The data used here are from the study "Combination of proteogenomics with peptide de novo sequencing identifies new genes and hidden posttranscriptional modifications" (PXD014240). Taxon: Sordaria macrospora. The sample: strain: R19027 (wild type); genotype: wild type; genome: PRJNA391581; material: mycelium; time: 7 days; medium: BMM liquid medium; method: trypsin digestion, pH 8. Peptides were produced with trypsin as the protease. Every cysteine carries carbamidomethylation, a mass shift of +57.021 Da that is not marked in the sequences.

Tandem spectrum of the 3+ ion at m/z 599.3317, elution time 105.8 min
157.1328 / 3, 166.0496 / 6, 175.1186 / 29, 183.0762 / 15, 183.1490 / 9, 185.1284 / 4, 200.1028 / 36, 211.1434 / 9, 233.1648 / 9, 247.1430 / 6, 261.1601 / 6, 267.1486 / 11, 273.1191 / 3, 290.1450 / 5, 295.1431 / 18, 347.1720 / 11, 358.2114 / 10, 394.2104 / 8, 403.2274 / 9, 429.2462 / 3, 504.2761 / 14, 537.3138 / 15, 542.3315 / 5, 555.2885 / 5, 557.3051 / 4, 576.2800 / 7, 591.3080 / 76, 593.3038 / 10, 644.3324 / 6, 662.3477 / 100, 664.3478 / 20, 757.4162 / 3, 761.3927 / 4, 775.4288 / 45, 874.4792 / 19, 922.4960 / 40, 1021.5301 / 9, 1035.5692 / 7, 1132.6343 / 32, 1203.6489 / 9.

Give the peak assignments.
y1 +R = 175.1186, y2 +D = 290.1450, y3 +L = 403.2274, y4 +T = 504.2761, y5 +S = 591.3080, y6 +A = 662.3477, y7 +L = 775.4288, y8 +F = 922.4960, y9 +L = 1035.5692, y10 +P = 1132.6343, b2 +AQ = 200.1028, b3 +F = 347.1720, b5 +FV = 593.3038, b6 +A = 664.3478, b7 +P = 761.3927, b8 +L = 874.4792, y2-17 = 273.1191, y6-18 = 644.3324, y7-18 = 757.4162, b2-17 = 183.0762, b5-17 = 576.2800, internal LA-28 = 157.1328, internal PL-28 = 183.1490, internal LA = 185.1284, internal PL = 211.1434, internal LF-28 = 233.1648, internal FV = 247.1430, internal LF = 261.1601, internal FF-28 = 267.1486, internal FF = 295.1431, internal PLF = 358.2114, internal FFV = 394.2104, internal APLF = 429.2462, internal PLFLA = 542.3315

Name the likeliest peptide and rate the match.
AQFFVAPLFLASTLDR
Probability correct: 99%
Other candidates: -

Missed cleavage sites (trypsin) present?
No missed sites.

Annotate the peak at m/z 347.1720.
Peak at m/z 347.1720, assigned b3: the first 3 residues (AQF), charge 1+.